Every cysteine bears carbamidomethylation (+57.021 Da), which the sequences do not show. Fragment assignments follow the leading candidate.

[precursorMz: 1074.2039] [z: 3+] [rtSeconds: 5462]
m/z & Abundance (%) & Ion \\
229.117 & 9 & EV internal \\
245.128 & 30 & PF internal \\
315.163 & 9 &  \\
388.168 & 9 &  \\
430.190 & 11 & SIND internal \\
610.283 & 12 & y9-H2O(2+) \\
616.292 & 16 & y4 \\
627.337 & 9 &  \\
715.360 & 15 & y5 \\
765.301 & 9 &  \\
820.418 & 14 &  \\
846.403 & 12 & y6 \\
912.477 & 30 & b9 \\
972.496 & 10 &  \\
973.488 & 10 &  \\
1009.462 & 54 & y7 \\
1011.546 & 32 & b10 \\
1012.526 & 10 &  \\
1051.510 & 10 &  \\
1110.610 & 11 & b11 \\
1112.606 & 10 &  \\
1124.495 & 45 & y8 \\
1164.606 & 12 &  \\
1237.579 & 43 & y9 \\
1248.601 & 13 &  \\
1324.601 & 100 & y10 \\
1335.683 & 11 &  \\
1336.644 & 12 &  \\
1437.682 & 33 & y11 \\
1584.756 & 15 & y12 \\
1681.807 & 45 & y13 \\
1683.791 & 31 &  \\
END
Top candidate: AALEKGEVNVVSINDPFISLDYMVYMFR
Estimated confidence: 0.90
Share of listed intensity explained: 74%
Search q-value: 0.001
Protein match: Glyceraldehyde-3-phosphate dehydrogenase (DPMN_123012, A0A9D4GTI0)
Protein positions: 21-48
Protein's organism: Dreissena polymorpha
Precursor neutral mass: 3219.590 Da

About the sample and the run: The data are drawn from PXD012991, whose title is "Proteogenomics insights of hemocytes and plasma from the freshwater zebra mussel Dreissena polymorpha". Species sampled: Dreissena polymorpha. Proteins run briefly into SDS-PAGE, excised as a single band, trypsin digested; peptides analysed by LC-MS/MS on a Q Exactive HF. Digested with trypsin.